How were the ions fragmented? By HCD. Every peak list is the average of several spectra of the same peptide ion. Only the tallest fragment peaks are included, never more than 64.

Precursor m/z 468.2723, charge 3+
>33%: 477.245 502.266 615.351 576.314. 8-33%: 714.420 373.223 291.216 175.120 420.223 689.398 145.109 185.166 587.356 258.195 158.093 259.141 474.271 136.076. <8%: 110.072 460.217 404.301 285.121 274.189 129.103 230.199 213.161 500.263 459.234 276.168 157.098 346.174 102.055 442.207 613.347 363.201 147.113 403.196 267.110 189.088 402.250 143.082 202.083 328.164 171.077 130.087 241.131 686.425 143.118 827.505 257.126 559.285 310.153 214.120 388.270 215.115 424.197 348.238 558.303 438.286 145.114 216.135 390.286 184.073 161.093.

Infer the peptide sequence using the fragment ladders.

For precursor m/z 468.2723 and charge 3+: neutral mass 1401.795 Da.

y series | from C-terminus | start H2O + H+ (19.018):
y1 175.120: +156.102 = R
y2 276.168: +101.048 = T
y3 363.201: +87.033 = S
y4 420.223: +57.022 = G
y5 477.245: +57.022 = G
y6 576.314: +99.069 = V
y7 689.398: +113.084 = L/I
Spacing between the final y ion and MH+: 713.40 = unidentified residues

b series read N-terminus first; origin at a proton (1.007):
b1 258.195: +257.188 = L/I with the terminal +144.10
b2 373.223: +115.028 = D
b3 502.266: +129.043 = E
b4 615.351: +113.085 = L/I
b5 714.420: +99.069 = V
b6 827.505: +113.085 = L/I

Assigned peptide (itraq4)-IDEIVLVGGSTR, theoretical mass 1401.795 Da. The mass differences alone cannot distinguish L from I.

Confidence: confident
Peak annotations:
ion	m/z
immonium E	102.055
int. VG-CO	129.103
cleaved tag	145.109
int. VG	157.098
y1-NH3	158.093
int. ST-CO	161.093
int. ST-H2O	171.077
y1	175.120
int. GGS-H2O	184.073
int. IV-CO	185.166
int. ST	189.088
int. GGS	202.083
int. IV	213.161
int. VGG	214.120
a1	230.199
b1	258.195
y2-NH3	259.141
y2	276.168
y3-NH3	346.174
y3	363.201
b2	373.223
y4-NH3	403.196
y4	420.223
y5-H2O	459.234
y5-NH3	460.217
a3	474.271
y5	477.245
b3	502.266
y6-H2O	558.303
y6-NH3	559.285
y6	576.314
a4	587.356
b4	615.351
a5	686.425
y7	689.398
b5	714.420
b6	827.505